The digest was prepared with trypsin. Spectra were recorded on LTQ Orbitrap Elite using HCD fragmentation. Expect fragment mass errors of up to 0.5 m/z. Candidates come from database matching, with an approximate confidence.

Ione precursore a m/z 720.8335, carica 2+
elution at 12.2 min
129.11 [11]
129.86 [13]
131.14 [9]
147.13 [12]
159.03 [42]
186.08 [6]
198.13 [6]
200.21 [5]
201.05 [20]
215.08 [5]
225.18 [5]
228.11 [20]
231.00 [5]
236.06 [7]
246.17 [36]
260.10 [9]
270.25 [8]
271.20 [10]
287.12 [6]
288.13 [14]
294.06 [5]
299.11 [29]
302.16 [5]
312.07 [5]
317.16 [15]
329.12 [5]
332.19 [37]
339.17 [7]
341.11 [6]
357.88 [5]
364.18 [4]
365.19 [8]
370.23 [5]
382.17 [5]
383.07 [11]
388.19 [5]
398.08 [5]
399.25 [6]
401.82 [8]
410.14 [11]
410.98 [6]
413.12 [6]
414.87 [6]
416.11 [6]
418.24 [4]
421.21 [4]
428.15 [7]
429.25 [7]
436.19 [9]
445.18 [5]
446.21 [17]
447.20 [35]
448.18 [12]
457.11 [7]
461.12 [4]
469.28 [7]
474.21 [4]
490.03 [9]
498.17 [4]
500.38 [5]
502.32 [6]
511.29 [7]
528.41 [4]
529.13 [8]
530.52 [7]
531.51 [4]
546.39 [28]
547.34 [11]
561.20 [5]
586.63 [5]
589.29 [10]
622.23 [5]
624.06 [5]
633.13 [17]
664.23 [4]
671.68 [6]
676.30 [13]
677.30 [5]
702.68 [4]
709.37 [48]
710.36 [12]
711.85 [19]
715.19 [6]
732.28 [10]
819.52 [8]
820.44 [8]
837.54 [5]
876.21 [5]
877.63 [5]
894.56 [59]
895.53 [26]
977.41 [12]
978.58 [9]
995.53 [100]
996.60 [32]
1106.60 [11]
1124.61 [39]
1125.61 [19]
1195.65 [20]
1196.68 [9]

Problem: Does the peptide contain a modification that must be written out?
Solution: No modifications to list.

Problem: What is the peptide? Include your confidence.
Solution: TGSAETGQYVDGQK
Match confidence: 99%

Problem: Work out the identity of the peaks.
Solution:
* 147.13 = y1
* 332.19 = y3
* 447.20 = y4
* 546.39 = y5
* 709.37 = y6
* 837.54 = y7
* 894.56 = y8
* 995.53 = y9
* 1124.61 = y10
* 1195.65 = y11
* 159.03 = b2
* 246.17 = b3
* 317.16 = b4
* 446.21 = b5
* 732.28 = b8
* 129.11 = y1-H2O
* 528.41 = y5-H2O
* 819.52 = y7-H2O
* 820.44 = y7-NH3
* 1106.60 = y10-H2O
* 589.29 = y11-H2O(2+)
* 228.11 = b3-H2O
* 299.11 = b4-H2O
* 428.15 = b5-H2O
* 131.14 = a2
* 418.24 = a5
* 711.85 = prec-H2O(2+)
* 448.18 = y4 isotope
* 710.36 = y6 isotope
* 895.53 = y8 isotope
* 996.60 = y9 isotope
* 1125.61 = y10 isotope
* 1196.68 = y11 isotope

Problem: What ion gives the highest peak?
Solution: m/z 995.53 corresponds to y9, i.e. the last 9 residues (TGQYVDGQK), charge 1+.